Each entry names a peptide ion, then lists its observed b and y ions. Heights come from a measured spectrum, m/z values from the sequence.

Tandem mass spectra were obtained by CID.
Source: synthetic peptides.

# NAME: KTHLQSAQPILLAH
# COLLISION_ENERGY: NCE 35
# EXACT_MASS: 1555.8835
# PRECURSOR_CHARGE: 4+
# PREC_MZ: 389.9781
{552.8116, 125} <b10++>
{496.2696, 292} <b9++>
{453.2820, 979} <y4>
{447.7432, 688} <b8++>
{444.2662, 21} <b12+++>
{406.5715, 104} <b11+++>
{368.8769, 1000} <b10+++>
{340.1979, 125} <y3>
{332.2130, 250} <y6++>
{331.1822, 83} <b9+++>
{298.8312, 21} <b8+++>
{227.1139, 62} <y2>

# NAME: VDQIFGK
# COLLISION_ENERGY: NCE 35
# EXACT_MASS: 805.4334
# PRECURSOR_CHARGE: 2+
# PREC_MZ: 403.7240
{707.3723, 470} <y6>
{660.3351, 30} <b6>
{603.3137, 110} <b5>
{592.3453, 1000} <y5>
{464.2867, 350} <y4>
{456.2453, 120} <b4>
{354.1898, 10} <y6++>
{351.2027, 320} <y3>
{343.1612, 210} <b3>
{296.6763, 80} <y5++>
{215.1026, 420} <b2>
{204.1343, 190} <y2>
{147.1128, 20} <y1>

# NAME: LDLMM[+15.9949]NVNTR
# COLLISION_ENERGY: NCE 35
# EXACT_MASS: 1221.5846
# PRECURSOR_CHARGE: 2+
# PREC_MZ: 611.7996
{1109.5078, 50} <y9>
{1048.4802, 60} <b9>
{994.4808, 80} <y8>
{947.4325, 80} <b8>
{881.3968, 730} <y7>
{833.3896, 140} <b7>
{750.3563, 20} <y6>
{734.3212, 560} <b6>
{620.2783, 50} <b5>
{603.3209, 1000} <y5>
{555.2575, 150} <y9++>
{497.7440, 960} <y8++>
{489.2780, 420} <y4>
{473.2428, 60} <b4>
{441.2020, 100} <y7++>
{390.2096, 360} <y3>
{375.6818, 10} <y6++>
{342.2024, 130} <b3>
{276.1666, 80} <y2>
{229.1183, 60} <b2>
{175.1190, 20} <y1>

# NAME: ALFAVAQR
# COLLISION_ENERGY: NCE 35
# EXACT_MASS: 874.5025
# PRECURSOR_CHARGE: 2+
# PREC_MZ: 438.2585
{701.3981, 110} <b7>
{691.3886, 920} <y6>
{573.3395, 170} <b6>
{544.3202, 510} <y5>
{502.3024, 460} <b5>
{473.2831, 560} <y4>
{403.2340, 410} <b4>
{374.2146, 740} <y3>
{346.1979, 1000} <y6++>
{332.1969, 280} <b3>
{303.1775, 180} <y2>
{185.1284, 310} <b2>
{175.1190, 110} <y1>